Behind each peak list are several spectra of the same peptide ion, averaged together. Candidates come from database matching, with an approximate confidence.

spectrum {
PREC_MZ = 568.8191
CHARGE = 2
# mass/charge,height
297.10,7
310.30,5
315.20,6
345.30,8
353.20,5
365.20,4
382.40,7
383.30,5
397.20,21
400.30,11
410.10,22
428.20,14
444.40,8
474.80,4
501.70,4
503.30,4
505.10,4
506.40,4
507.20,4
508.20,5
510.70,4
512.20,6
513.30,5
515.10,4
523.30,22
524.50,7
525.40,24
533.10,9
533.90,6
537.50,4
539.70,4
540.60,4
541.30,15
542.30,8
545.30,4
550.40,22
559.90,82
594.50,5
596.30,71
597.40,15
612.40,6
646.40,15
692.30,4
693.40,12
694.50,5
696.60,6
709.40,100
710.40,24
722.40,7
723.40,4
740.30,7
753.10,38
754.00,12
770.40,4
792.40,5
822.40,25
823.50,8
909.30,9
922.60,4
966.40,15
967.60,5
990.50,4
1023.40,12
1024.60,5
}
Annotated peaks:
y3	397.20
y4	525.40
y5	596.30
y6	709.40
y7	822.40
y9	966.40
y10	1023.40
y10++	512.20
b4	315.20
b5	428.20
b6	541.30
b7	612.40
b8	740.30
b10	990.50
y4-H2O	507.20
y4-NH3	508.20
y6-NH3	692.30
b4-H2O	297.10
b6-H2O	523.30
b8-H2O	722.40
precursor-H2O++	559.90
y5 13C	597.40
y6 13C	710.40
y7 13C	823.50
y9 13C	967.60
y10 13C	1024.60
Possible peptides: {"LGGSILAQSYK": 0.99}
PTMs: none
Molecular formula: C51H85N13O16
Calculated mass: 1135.6237 Da
Explained intensity: 64%
Bonds covered: 8 of 10
Protein's organism: Schizosaccharomyces pombe
Stretches of unproven order: G3-S4, S9-Y10

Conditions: The sample was prepared from Schizosaccharomyces pombe. The technique used to fragment the peptides was CID. Expect fragment mass errors of up to 0.5 m/z.